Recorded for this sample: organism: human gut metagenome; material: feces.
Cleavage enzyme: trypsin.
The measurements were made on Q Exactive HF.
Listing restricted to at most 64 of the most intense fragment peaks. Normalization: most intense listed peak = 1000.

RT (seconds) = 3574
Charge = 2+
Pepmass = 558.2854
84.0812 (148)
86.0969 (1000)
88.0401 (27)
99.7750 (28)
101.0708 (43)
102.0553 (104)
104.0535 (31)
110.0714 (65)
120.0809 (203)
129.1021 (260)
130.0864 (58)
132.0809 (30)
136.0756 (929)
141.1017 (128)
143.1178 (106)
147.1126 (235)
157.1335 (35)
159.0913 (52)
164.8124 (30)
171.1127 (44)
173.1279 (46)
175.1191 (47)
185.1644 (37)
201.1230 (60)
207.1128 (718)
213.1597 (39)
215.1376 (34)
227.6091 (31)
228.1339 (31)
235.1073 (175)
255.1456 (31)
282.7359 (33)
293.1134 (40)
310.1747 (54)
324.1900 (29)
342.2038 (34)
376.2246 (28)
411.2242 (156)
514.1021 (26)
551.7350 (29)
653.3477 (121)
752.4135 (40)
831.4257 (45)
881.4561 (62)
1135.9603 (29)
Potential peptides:
  AYEVLETYK, probability 99%
Elemental formula: C52H78N10O17
Calculated mass: 1114.5546 Da
Measured neutral mass: 1114.556 Da
Order not fixed by the main ion series: A1-Y2, L5-E6
Peak assignments: imm K-NH3 = 84.0812, imm L/I = 86.0969, imm E = 102.0553, y1-H2O = 129.1021, y1-NH3 = 130.0864, imm Y = 136.0756, y1 = 147.1126, internal-VL-CO = 185.1644, a2 = 207.1128, internal-VL = 213.1597, b2 = 235.1073, internal-YE = 293.1134, y2 = 310.1747, internal-EVL-H2O = 324.1900, internal-EVL = 342.2038, y3 = 411.2242, y5 = 653.3477, y6 = 752.4135, y7 = 881.4561